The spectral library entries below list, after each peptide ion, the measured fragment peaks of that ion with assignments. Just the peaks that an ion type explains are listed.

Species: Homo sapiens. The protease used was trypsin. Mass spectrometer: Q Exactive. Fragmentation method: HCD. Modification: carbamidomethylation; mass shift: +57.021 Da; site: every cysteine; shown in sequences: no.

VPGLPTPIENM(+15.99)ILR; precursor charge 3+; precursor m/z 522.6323
127.087 / 3.2% = internal PG-CO
155.083 / 50.9% = internal PG
158.093 / 5.7% = y1-NH3
169.135 / 21.9% = a2
171.115 / 9.2% = internal GL
175.120 / 72.8% = y1
181.099 / 20.1% = internal PT-H2O
183.150 / 57.4% = internal LP-CO
197.130 / 18.6% = b2
199.109 / 9.4% = internal PT
211.145 / 20.3% = internal LP
254.152 / 21.8% = b3
268.167 / 65.4% = internal PGL
271.179 / 10.0% = y2-NH3
288.204 / 34.6% = y2
339.241 / 50.9% = a4
365.219 / 8.1% = internal PGLP
367.236 / 63.2% = b4
401.289 / 42.4% = y3
466.268 / 10.3% = internal PGLPT
484.327 / 16.9% = y4-CH4SO
501.280 / 6.8% = y8++
547.327 / 85.0% = b6-H2O
565.339 / 100.0% = b6
598.370 / 71.7% = y5-CH4SO
662.370 / 26.4% = y5
727.414 / 90.0% = y6-CH4SO
791.410 / 49.5% = y6
840.500 / 19.5% = y7-CH4SO
937.552 / 18.3% = y8-CH4SO
1001.545 / 8.9% = y8
Confidence: firm

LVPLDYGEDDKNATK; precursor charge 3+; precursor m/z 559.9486
129.102 / 40.5% = y1-H2O
130.086 / 21.3% = y1-NH3
136.076 / 39.3% = Imm-Y
147.113 / 26.3% = y1
159.077 / 2.0% = internal GE-CO
173.093 / 2.0% = internal AT
183.149 / 100.0% = internal PL-CO
185.165 / 97.3% = a2
187.071 / 3.9% = internal GE
201.124 / 5.1% = internal LD-CO
211.144 / 35.0% = internal PL
213.159 / 21.4% = b2
221.092 / 3.5% = internal YG
229.120 / 4.8% = internal LD
230.149 / 2.6% = y2-H2O
244.128 / 2.3% = internal DK
248.160 / 17.5% = y2
251.102 / 42.2% = internal DY-CO
279.097 / 8.5% = internal DY
319.197 / 8.9% = y3
326.171 / 63.4% = internal PLD
330.174 / 2.5% = y6-NH3++
336.119 / 4.6% = internal DYG
338.685 / 10.7% = y6++
396.199 / 3.3% = y7++
416.217 / 3.0% = y4-NH3
433.240 / 15.6% = y4
489.231 / 35.0% = y9++
570.761 / 24.9% = y10++
619.269 / 3.5% = y11-H2O++
628.278 / 24.9% = y11++
676.366 / 8.5% = y6
684.816 / 18.3% = y12++
733.342 / 11.0% = y13++
791.390 / 11.9% = y7
920.442 / 4.1% = y8
977.451 / 38.1% = y9
1140.517 / 18.9% = y10
1255.545 / 20.4% = y11
Confidence: firm

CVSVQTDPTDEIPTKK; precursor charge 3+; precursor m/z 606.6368
129.103 / 27.1% = y1-H2O
130.087 / 4.0% = y1-NH3
133.043 / 13.9% = a1
147.113 / 7.2% = y1
232.112 / 100.0% = a2
260.107 / 24.0% = b2
275.208 / 10.1% = y2
296.125 / 5.2% = internal TDP-H2O
309.192 / 4.1% = internal PTK-H2O
314.136 / 12.0% = internal TDP
315.169 / 8.1% = internal SVQ
327.131 / 9.4% = internal QTD-H2O
327.203 / 21.9% = internal PTK
329.128 / 25.0% = b3-H2O
345.142 / 6.8% = internal QTD
347.139 / 13.5% = b3
376.256 / 5.6% = y3
428.197 / 18.4% = b4-H2O
443.177 / 14.4% = internal PTDE
446.208 / 4.2% = b4
455.299 / 7.6% = y4-H2O
473.310 / 68.5% = y4
514.785 / 12.4% = y9++
556.260 / 7.8% = b5-H2O
574.266 / 3.7% = b5
586.394 / 10.1% = y5
677.846 / 4.2% = y12-H2O++
678.348 / 4.9% = y12-H2O++ iso1
715.436 / 8.5% = y6
830.467 / 11.4% = y7
931.511 / 9.8% = y8
1010.550 / 4.9% = y9-H2O
1028.563 / 25.0% = y9
1143.587 / 4.8% = y10
1244.631 / 7.6% = y11
Confidence: firm